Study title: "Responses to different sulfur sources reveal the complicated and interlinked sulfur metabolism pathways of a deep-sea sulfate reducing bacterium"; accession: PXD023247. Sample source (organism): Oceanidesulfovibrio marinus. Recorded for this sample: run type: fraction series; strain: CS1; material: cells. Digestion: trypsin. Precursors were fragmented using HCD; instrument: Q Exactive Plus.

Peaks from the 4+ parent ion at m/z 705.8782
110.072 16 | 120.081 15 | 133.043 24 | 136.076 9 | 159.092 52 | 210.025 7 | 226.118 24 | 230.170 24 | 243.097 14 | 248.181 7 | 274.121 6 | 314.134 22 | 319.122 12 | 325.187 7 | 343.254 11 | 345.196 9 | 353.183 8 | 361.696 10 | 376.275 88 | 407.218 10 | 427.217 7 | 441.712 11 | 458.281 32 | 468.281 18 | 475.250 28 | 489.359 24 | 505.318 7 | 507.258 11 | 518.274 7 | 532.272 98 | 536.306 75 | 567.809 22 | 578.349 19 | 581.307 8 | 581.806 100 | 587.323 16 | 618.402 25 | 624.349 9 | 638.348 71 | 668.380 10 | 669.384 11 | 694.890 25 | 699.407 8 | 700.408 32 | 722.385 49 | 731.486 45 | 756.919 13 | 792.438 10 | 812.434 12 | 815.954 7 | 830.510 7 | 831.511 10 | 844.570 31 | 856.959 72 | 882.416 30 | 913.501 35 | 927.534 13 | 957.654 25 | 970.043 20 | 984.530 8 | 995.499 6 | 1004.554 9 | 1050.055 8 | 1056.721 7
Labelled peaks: 133.043 = immonium C(cam) | 159.092 = immonium W | 230.170 = tag ion | 343.254 = b1 | 353.183 = y3-NH3++ | 361.696 = y3++ | 376.275 = y1 | 441.712 = y4++ | 458.281 = b2 | 536.306 = y2 | 587.323 = b3 | 699.407 = b8++ | 700.408 = b4 | 722.385 = y3 | 756.919 = b9++ | 792.438 = b10++ | 856.959 = b11++ | 882.416 = y4 | 913.501 = b12++ | 970.043 = b13++ | 995.499 = y5 | 1050.055 = b14++
Ranked matches:
- [TMT6plex]-LN[Deamidated]ELPQDK[TMT6plex]DAEILC[Carbamidomethyl]WC[Carbamidomethyl]K[TMT6plex] - 99%
PTMs: a TMT 6/10/11-plex tag on the N-terminus, deamidation on N2, a TMT 6/10/11-plex tag on K8, carbamidomethylation on C14, carbamidomethylation on C16 and a TMT 6/10/11-plex tag on K17 | Formula: C116[13C]12H205N26[15N]3O37S2 | Precursor mass error: +1.1 ppm | Cleavages seen: 13 of 16 | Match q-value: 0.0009 | Order not fixed by the main ion series: P5-K8